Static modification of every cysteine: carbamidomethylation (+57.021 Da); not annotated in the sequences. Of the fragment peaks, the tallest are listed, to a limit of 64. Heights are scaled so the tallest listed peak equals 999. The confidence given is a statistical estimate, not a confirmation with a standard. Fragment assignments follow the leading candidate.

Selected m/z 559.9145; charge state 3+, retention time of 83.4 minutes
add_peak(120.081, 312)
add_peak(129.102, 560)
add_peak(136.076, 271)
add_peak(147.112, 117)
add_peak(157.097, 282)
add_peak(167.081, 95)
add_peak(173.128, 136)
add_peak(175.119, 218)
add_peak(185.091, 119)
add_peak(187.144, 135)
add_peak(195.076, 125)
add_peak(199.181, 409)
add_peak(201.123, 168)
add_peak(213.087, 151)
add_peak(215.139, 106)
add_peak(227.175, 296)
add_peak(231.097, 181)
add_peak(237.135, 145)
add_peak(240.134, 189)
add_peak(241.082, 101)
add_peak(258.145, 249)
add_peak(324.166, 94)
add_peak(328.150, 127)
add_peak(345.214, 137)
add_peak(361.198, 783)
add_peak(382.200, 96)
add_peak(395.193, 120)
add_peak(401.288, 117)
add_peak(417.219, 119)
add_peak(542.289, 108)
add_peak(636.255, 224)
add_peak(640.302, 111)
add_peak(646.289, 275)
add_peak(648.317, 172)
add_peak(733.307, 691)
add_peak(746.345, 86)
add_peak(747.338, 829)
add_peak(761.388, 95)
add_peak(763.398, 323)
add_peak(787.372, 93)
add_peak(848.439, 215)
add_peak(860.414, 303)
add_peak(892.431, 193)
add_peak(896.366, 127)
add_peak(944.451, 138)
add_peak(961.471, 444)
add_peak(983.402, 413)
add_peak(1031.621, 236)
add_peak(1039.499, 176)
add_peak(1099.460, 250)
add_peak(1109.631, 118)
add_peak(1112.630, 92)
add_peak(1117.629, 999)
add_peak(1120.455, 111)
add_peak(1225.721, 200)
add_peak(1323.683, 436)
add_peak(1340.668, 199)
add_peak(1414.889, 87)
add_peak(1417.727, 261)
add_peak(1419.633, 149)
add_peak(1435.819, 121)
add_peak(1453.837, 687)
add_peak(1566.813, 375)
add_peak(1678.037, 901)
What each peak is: 136.076 [imm Y], 175.119 [y1+], 231.097 [a2+], 241.082 [b2-H2O+], 324.166 [int(VHS)], 361.198 [y2+], 636.255 [y4+], 733.307 [y5+], 896.366 [y6+], 983.402 [y7+], 1120.455 [y8+], 1419.633 [y11+]
Putative IDs:
  EESIVHSYPCDWR 0.99
Modifications: only the fixed ones
Elemental formula: C73H104N20O24S
Precursor mass error: -2.2 ppm
Intensity explained: 21%
Bond coverage: 8 of 12
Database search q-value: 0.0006
Protein: Isoleucine--tRNA ligase, mitochondrial (Iars2, A0A0G2K261)
Protein positions: 456-468
Taxon: Rattus norvegicus
Observed mass: 1676.722 Da
Another precursor seems to contribute: LPETSLFETEETRK/3 at m/z 560.62, with 147.112 [y1+], 763.398 [y6+], 892.431 [y7+], 1039.499 [y8+], 1340.668 [y11+]

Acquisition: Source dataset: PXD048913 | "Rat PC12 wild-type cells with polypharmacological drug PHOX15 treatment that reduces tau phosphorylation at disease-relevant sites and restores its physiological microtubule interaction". The specimen is from Rattus norvegicus. Enzyme used for proteolysis: trypsin. Instrument = Q Exactive.